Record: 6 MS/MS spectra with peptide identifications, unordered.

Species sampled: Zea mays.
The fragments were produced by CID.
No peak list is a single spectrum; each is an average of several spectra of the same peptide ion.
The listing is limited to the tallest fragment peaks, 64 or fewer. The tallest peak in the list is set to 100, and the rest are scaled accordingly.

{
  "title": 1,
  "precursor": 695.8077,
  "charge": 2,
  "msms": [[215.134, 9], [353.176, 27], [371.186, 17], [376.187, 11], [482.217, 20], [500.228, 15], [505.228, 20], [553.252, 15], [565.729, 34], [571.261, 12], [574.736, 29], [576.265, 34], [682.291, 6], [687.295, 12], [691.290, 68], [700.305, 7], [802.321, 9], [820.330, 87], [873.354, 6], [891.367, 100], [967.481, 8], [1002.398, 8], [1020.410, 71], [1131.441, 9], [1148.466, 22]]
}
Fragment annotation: {"376.187": "y3 +NSR", "505.228": "y4 +E", "576.265": "y5 +A", "691.290": "y6 +D", "820.330": "y7 +E", "891.367": "y8 +A", "1020.410": "y9 +E", "1148.466": "y10 +Q", "574.736": "y10^2+", "371.186": "b3 +ELQ", "500.228": "b4 +E", "571.261": "b5 +A", "700.305": "b6 +E", "802.321": "y7-H2O", "873.354": "y8-H2O", "1002.398": "y9-H2O", "1131.441": "y10-NH3", "565.729": "y10-H2O^2+", "353.176": "b3-H2O", "482.217": "b4-H2O", "553.252": "b5-H2O", "682.291": "b6-H2O", "215.134": "a2"}
Proposed peptides: {"ELQEAEDAENSR": "confident"}

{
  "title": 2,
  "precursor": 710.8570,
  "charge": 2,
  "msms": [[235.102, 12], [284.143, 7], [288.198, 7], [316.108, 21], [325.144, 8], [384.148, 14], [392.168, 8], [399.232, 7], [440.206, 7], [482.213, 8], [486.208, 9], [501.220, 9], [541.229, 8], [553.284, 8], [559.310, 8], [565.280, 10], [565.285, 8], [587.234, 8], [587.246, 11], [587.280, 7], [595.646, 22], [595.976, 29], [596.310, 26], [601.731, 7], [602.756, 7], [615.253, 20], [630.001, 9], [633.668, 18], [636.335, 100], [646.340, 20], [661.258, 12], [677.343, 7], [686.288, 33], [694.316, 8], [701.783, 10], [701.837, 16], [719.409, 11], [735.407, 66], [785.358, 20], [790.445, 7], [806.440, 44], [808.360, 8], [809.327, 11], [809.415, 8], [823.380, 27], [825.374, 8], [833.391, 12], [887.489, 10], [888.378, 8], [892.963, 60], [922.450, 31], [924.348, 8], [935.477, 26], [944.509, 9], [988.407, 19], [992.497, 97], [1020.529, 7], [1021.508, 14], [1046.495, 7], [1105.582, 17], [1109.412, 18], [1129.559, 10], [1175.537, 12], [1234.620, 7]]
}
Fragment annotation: {"288.198": "y2 +IR", "636.335": "y5 +GYQ", "735.407": "y6 +V", "806.440": "y7 +A", "935.477": "y8 +E", "992.497": "y9 +G", "1105.582": "y10 +L", "1234.620": "y11 +E", "316.108": "b3 +GEE", "486.208": "b5 +LG", "615.253": "b6 +E", "686.288": "b7 +A", "785.358": "b8 +V", "399.232": "y3-NH3", "701.837": "prec-H2O^2+"}
Proposed peptides: {"GEELGEAVGYQIR": "confident"}

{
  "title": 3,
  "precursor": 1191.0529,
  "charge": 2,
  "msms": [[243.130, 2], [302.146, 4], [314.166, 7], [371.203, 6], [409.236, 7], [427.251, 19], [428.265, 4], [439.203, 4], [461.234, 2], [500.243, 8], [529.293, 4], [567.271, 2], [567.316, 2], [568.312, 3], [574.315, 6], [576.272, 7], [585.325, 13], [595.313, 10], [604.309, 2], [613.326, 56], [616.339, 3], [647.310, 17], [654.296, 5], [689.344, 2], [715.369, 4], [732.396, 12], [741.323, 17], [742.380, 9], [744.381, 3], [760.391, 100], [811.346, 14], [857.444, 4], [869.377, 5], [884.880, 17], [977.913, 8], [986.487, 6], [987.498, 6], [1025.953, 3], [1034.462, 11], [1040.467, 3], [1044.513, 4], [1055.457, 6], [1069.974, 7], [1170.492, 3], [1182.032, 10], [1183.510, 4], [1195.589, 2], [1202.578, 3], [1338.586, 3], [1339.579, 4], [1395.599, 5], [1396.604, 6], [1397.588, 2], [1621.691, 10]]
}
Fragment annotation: {"302.146": "y2 +PW", "439.203": "y3 +H", "567.271": "y4 +Q", "654.296": "y5 +S", "741.323": "y6 +S", "869.377": "y7 +Q", "1055.457": "y8 +W", "1170.492": "y9 +D", "1338.586": "y11 +PA", "1395.599": "y12 +G", "1621.691": "y14 +PE", "811.346": "y14^2+", "884.880": "y15^2+ +F", "977.913": "y16^2+ +W", "1034.462": "y17^2+ +L", "1069.974": "y18^2+ +A", "243.130": "b2 +EI", "314.166": "b3 +A", "427.251": "b4 +L", "613.326": "b5 +W", "760.391": "b6 +F", "857.444": "b7 +P", "986.487": "b8 +E", "1040.467": "b18^2+", "1025.953": "y17-NH3^2+", "409.236": "b4-H2O", "595.313": "b5-H2O", "742.380": "b6-H2O", "585.325": "a5", "732.396": "a6", "1182.032": "prec-H2O^2+", "371.203": "int(ALW)", "987.498": "b8 13C", "1339.579": "y11 13C", "1396.604": "y12 13C", "1397.588": "y12 13C2"}
Proposed peptides: {"EIALWFPEGPADWQSSQHPW": "confident"}

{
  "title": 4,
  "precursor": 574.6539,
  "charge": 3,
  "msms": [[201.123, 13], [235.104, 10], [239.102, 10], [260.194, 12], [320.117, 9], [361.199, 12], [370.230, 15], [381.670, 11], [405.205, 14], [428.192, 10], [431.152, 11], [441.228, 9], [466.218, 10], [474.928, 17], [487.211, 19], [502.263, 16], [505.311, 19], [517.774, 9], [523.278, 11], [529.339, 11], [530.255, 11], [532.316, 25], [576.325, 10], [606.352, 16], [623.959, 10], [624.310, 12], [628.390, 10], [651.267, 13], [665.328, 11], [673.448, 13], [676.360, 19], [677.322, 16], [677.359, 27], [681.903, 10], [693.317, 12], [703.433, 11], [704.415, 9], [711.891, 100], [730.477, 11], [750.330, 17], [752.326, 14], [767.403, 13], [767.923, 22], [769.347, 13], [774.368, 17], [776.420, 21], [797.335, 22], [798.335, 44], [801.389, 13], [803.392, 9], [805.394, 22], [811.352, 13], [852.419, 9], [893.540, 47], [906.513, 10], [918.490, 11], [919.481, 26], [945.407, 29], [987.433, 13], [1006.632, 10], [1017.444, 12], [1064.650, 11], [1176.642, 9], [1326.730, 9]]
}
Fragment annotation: {"673.448": "y6", "730.477": "y7 +G", "893.540": "y8 +Y", "1006.632": "y9 +L", "532.316": "y10^2+ +G", "711.891": "y13^2+ +PDF", "474.928": "y13^3+", "776.420": "y14^2+ +E", "767.403": "y14-H2O^2+", "767.923": "y14-NH3^2+", "320.117": "int(DFG)", "530.255": "int(PDFGL)", "693.317": "int(PDFGLY)"}
Proposed peptides: {"GIEPDFGLYGLKAITK": "fairly confident"}

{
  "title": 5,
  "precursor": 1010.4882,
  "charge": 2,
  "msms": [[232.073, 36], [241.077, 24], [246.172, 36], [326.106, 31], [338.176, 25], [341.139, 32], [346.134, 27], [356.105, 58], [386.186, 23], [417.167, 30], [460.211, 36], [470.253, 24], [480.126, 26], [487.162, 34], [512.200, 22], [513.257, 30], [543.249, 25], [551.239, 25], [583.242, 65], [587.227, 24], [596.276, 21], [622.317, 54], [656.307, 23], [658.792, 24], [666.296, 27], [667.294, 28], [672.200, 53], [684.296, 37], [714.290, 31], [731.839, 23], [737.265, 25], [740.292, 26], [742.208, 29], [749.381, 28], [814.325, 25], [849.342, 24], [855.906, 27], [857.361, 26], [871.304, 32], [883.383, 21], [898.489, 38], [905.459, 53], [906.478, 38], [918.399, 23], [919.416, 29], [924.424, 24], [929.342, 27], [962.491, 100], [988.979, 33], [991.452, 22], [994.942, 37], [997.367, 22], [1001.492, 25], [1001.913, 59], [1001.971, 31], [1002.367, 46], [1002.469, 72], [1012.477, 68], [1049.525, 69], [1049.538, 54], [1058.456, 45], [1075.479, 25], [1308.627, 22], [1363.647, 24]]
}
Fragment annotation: {"622.317": "y6", "905.459": "y9 +PSV", "962.491": "y10 +G", "1049.525": "y11 +S", "512.200": "b4", "583.242": "b5 +A", "684.296": "b6 +T", "1058.456": "b10", "898.489": "y10-CH4SO", "666.296": "b6-H2O", "667.294": "b6-NH3", "1001.492": "prec-H2O^2+", "1001.971": "prec-NH3^2+", "1002.469": "prec-NH3^2+ 13C"}
Proposed peptides: {"FYNSATSSLSGPSVALGM[+15.9949]SK": "fairly confident"}

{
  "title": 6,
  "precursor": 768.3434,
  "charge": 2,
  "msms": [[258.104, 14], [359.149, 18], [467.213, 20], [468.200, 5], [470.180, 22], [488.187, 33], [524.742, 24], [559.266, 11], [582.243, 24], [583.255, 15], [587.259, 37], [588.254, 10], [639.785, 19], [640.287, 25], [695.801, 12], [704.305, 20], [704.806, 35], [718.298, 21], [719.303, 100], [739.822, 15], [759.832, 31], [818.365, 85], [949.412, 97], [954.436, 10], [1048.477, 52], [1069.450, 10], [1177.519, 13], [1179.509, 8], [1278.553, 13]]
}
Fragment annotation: {"467.213": "y3 +YER", "582.243": "y4 +D", "719.303": "y5 +H", "818.365": "y6 +V", "949.412": "y7 +M", "1048.477": "y8 +V", "524.742": "y8^2+", "1177.519": "y9 +E", "1278.553": "y10 +T", "639.785": "y10^2+", "704.305": "y11^2+ +E", "739.822": "y12^2+ +A", "258.104": "b3 +GAE", "359.149": "b4 +T", "488.187": "b5 +E", "587.259": "b6 +V", "718.298": "b7 +M", "954.436": "b9 +VH", "1069.450": "b10 +D", "695.801": "y11-NH3^2+", "470.180": "b5-H2O", "559.266": "a6", "759.832": "prec-NH3^2+", "583.255": "y4 13C", "588.254": "b6 13C", "640.287": "y10^2+ 13C"}
Proposed peptides: {"GAETEVMVHDYER": "confident"}